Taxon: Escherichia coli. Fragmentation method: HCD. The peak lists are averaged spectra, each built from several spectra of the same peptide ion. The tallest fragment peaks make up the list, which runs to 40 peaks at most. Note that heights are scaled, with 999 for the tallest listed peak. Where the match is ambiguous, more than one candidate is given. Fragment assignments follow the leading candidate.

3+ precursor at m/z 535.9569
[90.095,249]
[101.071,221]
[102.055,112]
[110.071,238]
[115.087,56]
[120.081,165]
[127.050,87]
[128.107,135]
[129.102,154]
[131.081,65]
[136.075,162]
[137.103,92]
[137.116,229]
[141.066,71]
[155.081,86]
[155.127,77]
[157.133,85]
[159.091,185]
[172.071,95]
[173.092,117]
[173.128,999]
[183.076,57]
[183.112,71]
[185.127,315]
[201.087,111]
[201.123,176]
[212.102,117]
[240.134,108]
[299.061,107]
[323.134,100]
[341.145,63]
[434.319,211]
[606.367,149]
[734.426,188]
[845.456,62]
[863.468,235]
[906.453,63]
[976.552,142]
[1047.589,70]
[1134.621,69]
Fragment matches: y1 +R[+10.0083] (185.13) | y3 +LK[+8.0142] (434.32) | y5 +GD (606.37) | y6 +Q (734.43) | y7 +E (863.47) | y8 +L (976.55) | y9 +A (1047.59) | y10 +S (1134.62) | b2 +TV (201.12) | y7-H2O (845.46) | b2-H2O (183.11) | a2 (173.13) | int EA-CO (173.09) | int EA-H2O (183.08) | int EA (201.09) | Q immonium (101.07) | E immonium (102.06)
Assignment: TVEAASALEQGDLK[+8.0142]R[+10.0083] [high, 99%]
PTMs: a heavy SILAC label on K14 and a heavy SILAC label on R15 | Calculated mass: 1604.8489 Da | Matched intensity: 54% | Bonds covered: 9 of 14 | Source protein: Galactokinase (galK, P0A6T3) | Position in protein: 275-289 | Species: Escherichia coli | Residues the ladder does not order: T1-V2, E3-A5, G11-D12, L13-K14